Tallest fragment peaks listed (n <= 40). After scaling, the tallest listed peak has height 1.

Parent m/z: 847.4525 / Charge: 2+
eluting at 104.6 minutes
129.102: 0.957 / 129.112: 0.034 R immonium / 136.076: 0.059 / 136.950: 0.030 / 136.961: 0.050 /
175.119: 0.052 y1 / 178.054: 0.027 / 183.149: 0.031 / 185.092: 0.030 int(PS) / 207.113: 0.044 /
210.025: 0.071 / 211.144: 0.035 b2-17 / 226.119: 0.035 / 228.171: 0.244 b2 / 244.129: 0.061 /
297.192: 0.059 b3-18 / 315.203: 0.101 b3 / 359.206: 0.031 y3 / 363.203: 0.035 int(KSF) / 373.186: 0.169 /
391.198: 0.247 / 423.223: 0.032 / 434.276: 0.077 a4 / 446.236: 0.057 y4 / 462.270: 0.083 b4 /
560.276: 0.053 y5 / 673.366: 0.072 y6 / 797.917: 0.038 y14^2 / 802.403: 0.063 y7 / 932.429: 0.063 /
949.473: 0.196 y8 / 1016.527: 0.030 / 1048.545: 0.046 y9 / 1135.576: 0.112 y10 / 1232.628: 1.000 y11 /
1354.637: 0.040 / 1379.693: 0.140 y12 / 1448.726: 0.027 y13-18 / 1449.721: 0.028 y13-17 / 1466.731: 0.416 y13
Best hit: VKSFPSVFELNSPSR, 99%
Mods: none; Molecular formula: C77H120N20O23; Precursor error: +4.1 ppm; Cleavages seen: 13 of 14; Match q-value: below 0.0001; Observed mass: 1692.890 Da; Order not fixed by the main ion series: P13-S14

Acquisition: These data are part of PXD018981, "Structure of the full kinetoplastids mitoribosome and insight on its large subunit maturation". The study's record names Leishmania tarentolae and Trypanosoma cruzi cruzi. Proteins were cut into peptides with trypsin. MS2 spectra: HCD, acquired on Q Exactive.